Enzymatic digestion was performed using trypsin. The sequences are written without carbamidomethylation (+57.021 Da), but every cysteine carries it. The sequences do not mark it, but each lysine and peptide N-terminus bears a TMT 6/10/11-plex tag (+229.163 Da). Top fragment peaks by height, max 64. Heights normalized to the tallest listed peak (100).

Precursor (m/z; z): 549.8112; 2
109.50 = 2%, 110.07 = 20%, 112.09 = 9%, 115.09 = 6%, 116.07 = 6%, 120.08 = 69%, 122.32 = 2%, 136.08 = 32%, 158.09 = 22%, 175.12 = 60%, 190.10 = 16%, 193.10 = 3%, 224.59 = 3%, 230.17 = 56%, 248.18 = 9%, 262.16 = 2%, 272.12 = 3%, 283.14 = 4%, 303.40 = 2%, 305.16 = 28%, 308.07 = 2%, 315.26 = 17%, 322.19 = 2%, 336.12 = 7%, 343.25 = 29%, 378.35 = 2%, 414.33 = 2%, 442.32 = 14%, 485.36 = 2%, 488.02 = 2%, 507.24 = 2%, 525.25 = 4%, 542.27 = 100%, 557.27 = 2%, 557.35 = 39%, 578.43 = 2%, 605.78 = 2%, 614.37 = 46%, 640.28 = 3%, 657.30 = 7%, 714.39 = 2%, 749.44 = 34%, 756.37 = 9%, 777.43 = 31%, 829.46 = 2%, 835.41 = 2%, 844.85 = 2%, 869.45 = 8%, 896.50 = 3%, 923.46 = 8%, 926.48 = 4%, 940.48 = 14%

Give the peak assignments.
175.12 -> y1 +R | 322.19 -> y2 +F | 542.27 -> y4 +GY | 657.30 -> y5 +D | 756.37 -> y6 +V | 343.25 -> b1 +L | 442.32 -> b2 +V | 557.35 -> b3 +D | 614.37 -> b4 +G | 777.43 -> b5 +Y | 158.09 -> y1-17 | 305.16 -> y2-17 | 525.25 -> y4-17 | 640.28 -> y5-17 | 315.26 -> a1 | 414.33 -> a2 | 749.44 -> a5 | 272.12 -> int(VDG) | 336.12 -> int(DGY) | 112.09 -> imm(R-17) | 120.08 -> imm(F) | 136.08 -> imm(Y) | 230.17 -> cleaved tag

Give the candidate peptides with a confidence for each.
LVDGYFR (confidence 99%)

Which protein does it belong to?
Tyrosine-protein kinase JAK1 (JAK1, P23458), residues 408 to 414 (other genes whose proteins hold it: 2).

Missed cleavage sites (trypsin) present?
None.

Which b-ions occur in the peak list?
b1, b2, b3, b4 and b5.